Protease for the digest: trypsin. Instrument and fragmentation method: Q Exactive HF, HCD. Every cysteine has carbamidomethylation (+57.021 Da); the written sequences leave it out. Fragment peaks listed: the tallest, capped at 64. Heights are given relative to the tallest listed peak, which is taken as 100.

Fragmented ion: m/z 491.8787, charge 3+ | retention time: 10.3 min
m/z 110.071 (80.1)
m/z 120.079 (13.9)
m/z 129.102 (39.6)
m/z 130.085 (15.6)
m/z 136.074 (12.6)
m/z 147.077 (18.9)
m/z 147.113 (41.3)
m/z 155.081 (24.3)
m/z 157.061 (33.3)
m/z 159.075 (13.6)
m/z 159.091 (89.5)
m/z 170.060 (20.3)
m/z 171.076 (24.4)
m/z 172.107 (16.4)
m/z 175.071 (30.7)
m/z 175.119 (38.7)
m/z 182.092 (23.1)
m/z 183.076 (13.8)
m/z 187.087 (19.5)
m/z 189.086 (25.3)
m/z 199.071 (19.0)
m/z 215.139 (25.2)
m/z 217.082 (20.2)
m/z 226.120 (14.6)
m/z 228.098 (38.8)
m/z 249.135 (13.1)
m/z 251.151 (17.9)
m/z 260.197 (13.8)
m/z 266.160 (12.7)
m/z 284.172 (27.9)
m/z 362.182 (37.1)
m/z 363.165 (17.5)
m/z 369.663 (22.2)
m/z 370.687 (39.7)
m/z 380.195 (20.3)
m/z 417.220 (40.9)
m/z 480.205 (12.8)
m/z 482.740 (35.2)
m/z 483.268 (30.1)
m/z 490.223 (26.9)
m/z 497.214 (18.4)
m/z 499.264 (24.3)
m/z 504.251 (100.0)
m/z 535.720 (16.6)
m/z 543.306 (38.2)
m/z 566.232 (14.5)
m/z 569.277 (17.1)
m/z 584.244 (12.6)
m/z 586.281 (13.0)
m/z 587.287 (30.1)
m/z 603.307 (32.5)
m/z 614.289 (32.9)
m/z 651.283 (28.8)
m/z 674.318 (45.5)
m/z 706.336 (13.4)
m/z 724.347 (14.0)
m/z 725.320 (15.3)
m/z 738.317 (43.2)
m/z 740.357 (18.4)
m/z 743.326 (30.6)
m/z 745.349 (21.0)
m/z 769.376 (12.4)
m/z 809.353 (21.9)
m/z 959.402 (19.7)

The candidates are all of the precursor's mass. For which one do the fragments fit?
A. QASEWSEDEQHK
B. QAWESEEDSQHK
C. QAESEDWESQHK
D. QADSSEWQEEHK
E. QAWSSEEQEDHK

B (QAWESEEDSQHK). Match counts for b and y ions: 2 for A, 7 for B, 3 for C, 2 for D and 2 for E.

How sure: 99%
Peaks accounted for: 159.09 [immonium W]; 110.07 [immonium H]; 147.11 [y1]; 129.10 [y1-H2O]; 614.29 [y5]; 743.33 [y6]; 284.17 [y2]; 499.26 [y4]; 182.09 [b2-H2O]; 959.40 [y8]; 497.21 [b4-H2O]; 363.17 [y6-H2O^2+]; 535.72 [y9-H2O^2+]; 172.11 [a2]; 130.09 [y1-NH3]; 725.32 [y6-H2O]; 183.08 [b2-NH3]; 480.21 [y8^2+]; 266.16 [y2-H2O]; 584.24 [b5-H2O]